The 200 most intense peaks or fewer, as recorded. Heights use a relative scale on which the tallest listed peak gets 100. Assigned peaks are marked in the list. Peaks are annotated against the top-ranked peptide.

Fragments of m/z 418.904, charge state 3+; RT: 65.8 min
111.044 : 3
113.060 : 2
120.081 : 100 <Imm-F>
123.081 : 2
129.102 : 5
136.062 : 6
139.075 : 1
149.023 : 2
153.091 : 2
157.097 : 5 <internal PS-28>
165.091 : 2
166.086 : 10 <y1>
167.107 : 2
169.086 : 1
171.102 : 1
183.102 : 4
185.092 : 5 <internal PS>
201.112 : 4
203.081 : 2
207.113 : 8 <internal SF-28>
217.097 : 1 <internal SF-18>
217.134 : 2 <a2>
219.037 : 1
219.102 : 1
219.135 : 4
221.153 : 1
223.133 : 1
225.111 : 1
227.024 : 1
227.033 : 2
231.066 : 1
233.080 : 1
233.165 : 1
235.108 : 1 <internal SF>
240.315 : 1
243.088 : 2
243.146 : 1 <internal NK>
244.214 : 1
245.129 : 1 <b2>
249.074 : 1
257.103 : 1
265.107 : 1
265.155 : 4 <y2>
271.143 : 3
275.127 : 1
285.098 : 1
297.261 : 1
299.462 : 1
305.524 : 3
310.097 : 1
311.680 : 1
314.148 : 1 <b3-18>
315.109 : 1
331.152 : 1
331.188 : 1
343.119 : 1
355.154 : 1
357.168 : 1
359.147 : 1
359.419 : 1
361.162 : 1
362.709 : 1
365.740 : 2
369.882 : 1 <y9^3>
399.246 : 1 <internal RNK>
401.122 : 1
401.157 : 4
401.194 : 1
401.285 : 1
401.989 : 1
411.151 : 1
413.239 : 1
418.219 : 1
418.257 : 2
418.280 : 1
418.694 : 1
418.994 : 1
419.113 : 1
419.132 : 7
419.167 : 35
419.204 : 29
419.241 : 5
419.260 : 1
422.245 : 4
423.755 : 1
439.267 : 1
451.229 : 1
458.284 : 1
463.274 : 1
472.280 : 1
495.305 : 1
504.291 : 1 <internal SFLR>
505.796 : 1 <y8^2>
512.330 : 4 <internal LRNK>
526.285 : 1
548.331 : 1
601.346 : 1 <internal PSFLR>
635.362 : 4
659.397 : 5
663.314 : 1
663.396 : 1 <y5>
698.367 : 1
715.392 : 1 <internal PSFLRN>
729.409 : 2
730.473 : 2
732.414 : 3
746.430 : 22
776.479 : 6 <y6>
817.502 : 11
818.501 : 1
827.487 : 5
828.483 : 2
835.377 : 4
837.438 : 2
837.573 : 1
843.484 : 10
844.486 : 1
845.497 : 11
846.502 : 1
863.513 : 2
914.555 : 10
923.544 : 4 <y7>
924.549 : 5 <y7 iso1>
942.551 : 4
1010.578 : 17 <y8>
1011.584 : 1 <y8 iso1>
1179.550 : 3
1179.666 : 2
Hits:
  FPSFLRNKVF	very strong, 99%
PTMs: none; Calculated monoisotopic mass: 1253.6921 Da; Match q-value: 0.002; Source protein: Dedicator of cytokinesis protein 2 (DOCK2, Q92608); Measured neutral mass: 1253.690 Da; Order not fixed by the main ion series: R6-K8

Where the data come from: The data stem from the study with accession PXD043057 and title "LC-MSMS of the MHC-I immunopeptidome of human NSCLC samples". The biological source of the sample is Homo sapiens. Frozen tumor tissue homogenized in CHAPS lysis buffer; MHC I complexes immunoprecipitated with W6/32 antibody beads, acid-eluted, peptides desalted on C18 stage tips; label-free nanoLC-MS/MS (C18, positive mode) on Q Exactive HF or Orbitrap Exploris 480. Recorded for this sample: material: lung tumor tissue; clinical group: non-small cell lung carcinoma; extract: MHC class I immunoprecipitation (W6/32), eluted peptides. These peptides were analyzed without prior protease digestion.